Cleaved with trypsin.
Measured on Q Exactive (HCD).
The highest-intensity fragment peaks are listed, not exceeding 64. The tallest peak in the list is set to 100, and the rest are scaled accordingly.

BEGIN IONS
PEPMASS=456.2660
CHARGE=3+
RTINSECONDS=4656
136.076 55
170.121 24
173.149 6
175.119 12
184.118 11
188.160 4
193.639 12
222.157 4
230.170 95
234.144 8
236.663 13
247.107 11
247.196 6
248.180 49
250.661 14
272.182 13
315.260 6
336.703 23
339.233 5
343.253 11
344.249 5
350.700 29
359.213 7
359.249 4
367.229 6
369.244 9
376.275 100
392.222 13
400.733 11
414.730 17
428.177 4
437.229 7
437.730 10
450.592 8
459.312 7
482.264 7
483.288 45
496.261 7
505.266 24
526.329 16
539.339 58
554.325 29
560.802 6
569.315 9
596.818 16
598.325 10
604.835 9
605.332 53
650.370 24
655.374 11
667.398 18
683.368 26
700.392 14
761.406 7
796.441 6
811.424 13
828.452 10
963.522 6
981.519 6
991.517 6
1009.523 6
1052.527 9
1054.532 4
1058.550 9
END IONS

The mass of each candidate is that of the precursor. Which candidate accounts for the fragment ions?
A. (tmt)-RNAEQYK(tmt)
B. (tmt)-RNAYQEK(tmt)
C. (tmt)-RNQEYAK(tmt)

Option: A; peptide: (tmt)-RNAEQYK(tmt).

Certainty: 0.99
What each peak is: 136.076 -> imm. Y, 193.639 -> b(1)^2+, 230.170 -> cleaved tag, 250.661 -> b(2)^2+, 350.700 -> b(4)^2+, 359.249 -> y(1)-17, 376.275 -> y(1), 414.730 -> b(5)^2+, 450.592 -> precursor-17^3+, 483.288 -> b(2)-17, 496.261 -> b(6)^2+, 539.339 -> y(2), 554.325 -> b(3)-17, 650.370 -> y(3)-17, 667.398 -> y(3), 683.368 -> b(4)-17, 700.392 -> b(4), 796.441 -> y(4), 811.424 -> b(5)-17, 828.452 -> b(5), 963.522 -> a(6), 981.519 -> y(6), 991.517 -> b(6)